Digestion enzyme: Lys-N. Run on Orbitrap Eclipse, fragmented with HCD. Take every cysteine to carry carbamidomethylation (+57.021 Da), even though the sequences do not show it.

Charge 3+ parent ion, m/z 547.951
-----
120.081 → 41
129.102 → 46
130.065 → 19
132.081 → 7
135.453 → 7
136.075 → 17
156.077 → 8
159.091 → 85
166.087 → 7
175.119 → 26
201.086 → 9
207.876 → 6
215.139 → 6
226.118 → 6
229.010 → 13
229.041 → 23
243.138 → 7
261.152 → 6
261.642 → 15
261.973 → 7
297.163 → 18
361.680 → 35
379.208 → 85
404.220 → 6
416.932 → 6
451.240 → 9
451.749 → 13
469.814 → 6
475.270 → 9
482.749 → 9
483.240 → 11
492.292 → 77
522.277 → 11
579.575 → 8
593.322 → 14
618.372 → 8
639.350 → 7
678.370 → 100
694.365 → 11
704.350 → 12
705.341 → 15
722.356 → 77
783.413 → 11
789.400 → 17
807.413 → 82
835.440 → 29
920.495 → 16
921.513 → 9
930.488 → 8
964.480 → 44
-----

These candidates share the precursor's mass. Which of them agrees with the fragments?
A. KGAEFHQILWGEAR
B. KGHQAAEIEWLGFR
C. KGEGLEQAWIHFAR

B, which is KGHQAAEIEWLGFR. b and y ion matches: 1 for A, 15 for B and 2 for C.

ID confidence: highly likely, 90%
Labelled peaks: {"immonium F": 120.081, "immonium W": 159.091, "y(1)": 175.119, "int(AE)": 201.086, "b(5)^2": 261.642, "b(6)^2": 297.163, "b(7)^2": 361.680, "y(3)": 379.208, "b(4)": 451.240, "y(7)-H2O^2": 451.749, "y(4)-NH3": 475.270, "b(9)^2": 482.749, "y(4)": 492.292, "b(5)": 522.277, "y(5)": 678.370, "a(7)": 694.365, "b(7)-H2O": 704.350, "b(7)": 722.356, "y(6)-H2O": 789.400, "y(6)": 807.413, "b(8)": 835.440, "y(7)": 920.495, "b(9)": 964.480}